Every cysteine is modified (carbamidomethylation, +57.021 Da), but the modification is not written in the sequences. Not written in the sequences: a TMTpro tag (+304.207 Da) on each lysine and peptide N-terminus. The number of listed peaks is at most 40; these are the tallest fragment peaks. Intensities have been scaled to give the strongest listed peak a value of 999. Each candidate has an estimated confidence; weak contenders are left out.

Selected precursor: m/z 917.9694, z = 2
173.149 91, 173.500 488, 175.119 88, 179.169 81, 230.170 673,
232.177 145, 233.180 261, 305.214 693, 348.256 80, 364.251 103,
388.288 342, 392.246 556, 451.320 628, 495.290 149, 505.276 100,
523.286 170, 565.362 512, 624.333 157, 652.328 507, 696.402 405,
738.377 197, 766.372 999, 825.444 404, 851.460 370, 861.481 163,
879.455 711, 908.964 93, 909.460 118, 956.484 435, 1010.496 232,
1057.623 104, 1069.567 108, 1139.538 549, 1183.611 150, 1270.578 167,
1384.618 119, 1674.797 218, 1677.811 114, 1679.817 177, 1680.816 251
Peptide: SMENIMEMNK 0.99
PTMs: only the fixed ones
Chemical formula: C64[13C]14H133N15[15N]4O24S3
Theoretical neutral mass: 1833.9284 Da
Mass error: -2.3 ppm
Intensity explained: 72%
Bonds covered: 9 of 9
Observed mass: 1833.924 Da
Peaks accounted for:
305.214 → cleaved tag
364.251 → a1
392.246 → b1
451.320 → y1
495.290 → a2
505.276 → b2-H2O
523.286 → b2
565.362 → y2
624.333 → a3
652.328 → b3
696.402 → y3
738.377 → a4
766.372 → b4
825.444 → y4
851.460 → a5
879.455 → b5
908.964 → precursor-H2O 2+
909.460 → precursor-NH3 2+
956.484 → y5
1010.496 → b6
1069.567 → y6
1139.538 → b7
1183.611 → y7
1270.578 → b8
1384.618 → b9

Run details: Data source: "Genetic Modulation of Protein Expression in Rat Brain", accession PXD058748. Derived from Rattus norvegicus. Conditions of this sample: material: whole brain. The peptides result from digestion with trypsin. These are HCD spectra acquired on Orbitrap Fusion.